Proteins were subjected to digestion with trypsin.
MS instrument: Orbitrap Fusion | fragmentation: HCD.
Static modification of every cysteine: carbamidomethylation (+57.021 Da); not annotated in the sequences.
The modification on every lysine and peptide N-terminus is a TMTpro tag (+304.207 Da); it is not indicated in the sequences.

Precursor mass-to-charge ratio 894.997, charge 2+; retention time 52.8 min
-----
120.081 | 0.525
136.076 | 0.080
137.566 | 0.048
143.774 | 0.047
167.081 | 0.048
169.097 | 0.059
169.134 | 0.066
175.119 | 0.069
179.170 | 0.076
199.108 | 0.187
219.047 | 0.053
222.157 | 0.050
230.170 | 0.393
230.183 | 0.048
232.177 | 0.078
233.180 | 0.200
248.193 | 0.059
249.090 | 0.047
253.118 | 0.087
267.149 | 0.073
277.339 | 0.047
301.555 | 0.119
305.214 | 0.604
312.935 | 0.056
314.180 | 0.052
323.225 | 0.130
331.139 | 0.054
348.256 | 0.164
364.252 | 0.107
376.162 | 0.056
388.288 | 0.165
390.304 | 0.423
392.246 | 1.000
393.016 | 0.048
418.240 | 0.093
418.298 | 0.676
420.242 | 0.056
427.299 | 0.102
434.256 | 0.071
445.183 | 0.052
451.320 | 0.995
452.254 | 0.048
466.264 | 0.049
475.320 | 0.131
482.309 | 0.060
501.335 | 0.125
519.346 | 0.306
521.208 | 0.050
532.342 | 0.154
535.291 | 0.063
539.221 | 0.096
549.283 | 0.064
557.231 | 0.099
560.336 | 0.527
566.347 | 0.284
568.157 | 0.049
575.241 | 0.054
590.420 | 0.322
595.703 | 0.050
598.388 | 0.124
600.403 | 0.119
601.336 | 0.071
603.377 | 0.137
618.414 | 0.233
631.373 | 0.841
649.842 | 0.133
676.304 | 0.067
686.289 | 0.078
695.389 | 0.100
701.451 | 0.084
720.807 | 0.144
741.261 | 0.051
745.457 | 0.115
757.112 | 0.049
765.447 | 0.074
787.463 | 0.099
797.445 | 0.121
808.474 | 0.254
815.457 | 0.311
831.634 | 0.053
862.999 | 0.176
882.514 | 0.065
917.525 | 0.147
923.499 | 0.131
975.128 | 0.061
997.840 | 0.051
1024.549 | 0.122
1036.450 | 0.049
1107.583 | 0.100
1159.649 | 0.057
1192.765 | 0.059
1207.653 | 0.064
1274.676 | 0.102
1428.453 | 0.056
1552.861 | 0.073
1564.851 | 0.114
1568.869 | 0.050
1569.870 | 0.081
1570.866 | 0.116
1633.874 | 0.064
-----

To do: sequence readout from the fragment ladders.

The uncharged mass of the precursor at m/z 894.997 (2+) is 1787.979 Da.

y-ion series, C-terminus onward, starting at 19.018 (water plus a proton):
y1 451.320: +432.302 = K(+304.21)
y2 566.347: +115.027 = D
y3 695.389: +129.042 = E
y4 808.474: +113.085 = L/I
y5 923.499: +115.025 = D
y6 1024.549: +101.050 = T
Taking the last y ion from MH+ leaves 764.44 = an unread stretch

The b ladder begins at 1.007 (a proton) and is read from the N-terminus:
b1 418.298: +417.291 = L/I with the terminal +304.21
b2 519.346: +101.048 = T
b3 618.414: +99.068 = V
b4 765.447: +147.033 = M(+15.99)

The matching sequence is LTVM(+15.99)TDLEDK, which has a calculated mass of 1787.984 Da. The ladders do not distinguish L from I.

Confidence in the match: very strong
Fragment ions:
y1	451.320
b1	418.298
tag ion	305.214
a1	390.304
a3	590.420
b2	519.346
y2	566.347
y4	808.474
b3	618.414
precursor-CH4SO²⁺	862.999
b6-CH4SO	917.525
y5	923.499
b2-H2O	501.335
y6	1024.549
b3-H2O	600.403
b9-CH4SO	1274.676
y3	695.389
y7-CH4SO	1107.583
b4-CH4SO	701.451
b4	765.447
b8-CH4SO	1159.649